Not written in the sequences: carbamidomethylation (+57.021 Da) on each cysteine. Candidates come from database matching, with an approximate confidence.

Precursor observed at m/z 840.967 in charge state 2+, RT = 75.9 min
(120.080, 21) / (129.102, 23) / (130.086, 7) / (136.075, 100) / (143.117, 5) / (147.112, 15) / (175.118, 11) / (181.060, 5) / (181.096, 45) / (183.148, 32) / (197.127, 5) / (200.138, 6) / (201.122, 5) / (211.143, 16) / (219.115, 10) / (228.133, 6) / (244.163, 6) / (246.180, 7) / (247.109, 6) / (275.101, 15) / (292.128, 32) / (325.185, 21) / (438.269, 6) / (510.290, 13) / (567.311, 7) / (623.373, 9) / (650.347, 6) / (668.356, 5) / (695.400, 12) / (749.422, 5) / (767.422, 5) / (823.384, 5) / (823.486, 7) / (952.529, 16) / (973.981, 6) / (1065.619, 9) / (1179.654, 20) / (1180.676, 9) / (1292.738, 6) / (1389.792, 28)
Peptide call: YQPLNLETVITYVK (almost certain, 99%)
Modifications: none
Elemental formula: C79H125N17O23
Monoisotopic mass: 1679.9134 Da
Bond coverage: 10 of 13
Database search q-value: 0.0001
From protein: S-methyl-5-thioribose kinase (mtnK, A0A1J5JLA0)
Protein positions: 18-31
Order not fixed by the main ion series: Y1-Q2, T8-V9, T11-Y12
Peak annotations:
y1-H2O+ 129.10
y1-NH3+ 130.09
immonium Y 136.08
y1+ 147.11
PL-CO internal 183.15
LN-CO internal 200.14
TV internal 201.12
PL internal 211.14
LN internal 228.13
y2+ 246.18
b2-NH3+ 275.10
b2+ 292.13
PLN internal 325.19
PLNL internal 438.27
y4+ 510.29
PLNLE internal 567.31
y5+ 623.37
PLNLET internal 668.36
y12++ 695.40
y7+ 823.49
y8+ 952.53
y9+ 1065.62
y10+ 1179.65
y11+ 1292.74
y12+ 1389.79

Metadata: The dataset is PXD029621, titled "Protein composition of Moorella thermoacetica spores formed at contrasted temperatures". Origin (species): Moorella thermoacetica ATCC 39073. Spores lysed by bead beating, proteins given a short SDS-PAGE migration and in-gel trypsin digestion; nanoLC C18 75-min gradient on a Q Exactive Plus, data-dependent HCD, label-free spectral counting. Recorded for this sample: strain: ATCC 39073; material: spores; treatment: sporulation at 55 °C; medium: meat liver agar; extract: total spore protein extract. The digesting enzyme was trypsin. Instrument and fragmentation method: Exactive Plus, HCD.